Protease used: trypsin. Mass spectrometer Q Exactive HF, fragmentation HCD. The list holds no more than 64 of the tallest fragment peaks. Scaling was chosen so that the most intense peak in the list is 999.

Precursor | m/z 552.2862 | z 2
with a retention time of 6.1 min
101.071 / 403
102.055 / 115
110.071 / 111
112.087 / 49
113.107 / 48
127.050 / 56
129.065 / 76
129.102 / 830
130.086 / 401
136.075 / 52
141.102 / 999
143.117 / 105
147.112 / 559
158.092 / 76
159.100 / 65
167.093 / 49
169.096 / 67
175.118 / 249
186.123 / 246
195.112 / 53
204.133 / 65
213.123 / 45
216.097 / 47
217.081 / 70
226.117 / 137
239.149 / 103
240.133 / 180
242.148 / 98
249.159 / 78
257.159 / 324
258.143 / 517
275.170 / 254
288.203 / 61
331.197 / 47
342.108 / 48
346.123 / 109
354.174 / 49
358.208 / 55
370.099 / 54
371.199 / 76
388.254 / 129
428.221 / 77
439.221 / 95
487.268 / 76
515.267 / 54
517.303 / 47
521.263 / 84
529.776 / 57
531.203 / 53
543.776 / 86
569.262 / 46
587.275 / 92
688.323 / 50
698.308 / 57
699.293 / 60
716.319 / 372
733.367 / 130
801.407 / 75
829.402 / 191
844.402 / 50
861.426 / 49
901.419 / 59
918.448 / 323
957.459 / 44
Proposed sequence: (cam)-KGQSEEIQK
Confidence: fair, 80%
Other candidates: K(cam)GQSEEIQK - speculative, 5%
The peaks do not settle the modification site.
Organism: Homo sapiens
Fragment ions (best match): 129.102 [y1-H2O], 147.112 [y1], 258.143 [y2-NH3], 101.071 [immonium Q], 130.086 [y1-NH3], 716.319 [b6], 257.159 [y2-H2O], 918.448 [y8], 275.170 [y2], 186.123 [b1], 829.402 [b7], 226.117 [b2-NH3], 733.367 [y6], 388.254 [y3], 102.055 [immonium E], 346.123 [internal SEE], 242.148 [internal IQ], 587.275 [b5], 543.776 [precursor-NH3^2+], 371.199 [b3], 801.407 [a7], 217.081 [internal SE], 699.293 [b6-NH3], 901.419 [y8-NH3], 698.308 [b6-H2O], 844.402 [y7-NH3], 688.323 [a6], 354.174 [b3-NH3], 861.426 [y7], 216.097 [internal QS], 569.262 [b5-H2O], 957.459 [b8]